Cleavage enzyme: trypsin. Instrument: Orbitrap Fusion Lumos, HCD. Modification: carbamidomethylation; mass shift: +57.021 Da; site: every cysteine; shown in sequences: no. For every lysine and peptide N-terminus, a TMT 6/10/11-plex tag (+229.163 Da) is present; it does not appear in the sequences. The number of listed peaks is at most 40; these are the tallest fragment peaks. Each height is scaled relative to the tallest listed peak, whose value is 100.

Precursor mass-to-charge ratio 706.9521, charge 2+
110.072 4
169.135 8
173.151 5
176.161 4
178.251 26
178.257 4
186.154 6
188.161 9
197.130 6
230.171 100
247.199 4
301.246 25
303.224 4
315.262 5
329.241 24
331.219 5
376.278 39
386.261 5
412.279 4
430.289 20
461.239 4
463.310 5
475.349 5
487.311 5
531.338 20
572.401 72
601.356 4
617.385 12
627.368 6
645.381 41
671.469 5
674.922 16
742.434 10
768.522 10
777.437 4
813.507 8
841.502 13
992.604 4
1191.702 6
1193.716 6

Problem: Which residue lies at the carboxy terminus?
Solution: Lysine (K)

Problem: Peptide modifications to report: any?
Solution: None.

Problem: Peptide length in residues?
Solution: The peptide is 9 residues long.

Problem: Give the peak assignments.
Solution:
169.135,int PV-CO
197.130,int PV
230.171,whole tag
301.246,a1
329.241,b1
376.278,y1
412.279,b2-H2O
430.289,b2
475.349,y2
531.338,b3
572.401,y3
617.385,a4
627.368,b4-H2O
645.381,b4
671.469,y4
742.434,b5
768.522,y5
813.507,a6
841.502,b6

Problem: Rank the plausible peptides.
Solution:
#1 VTTNPVPVK	very high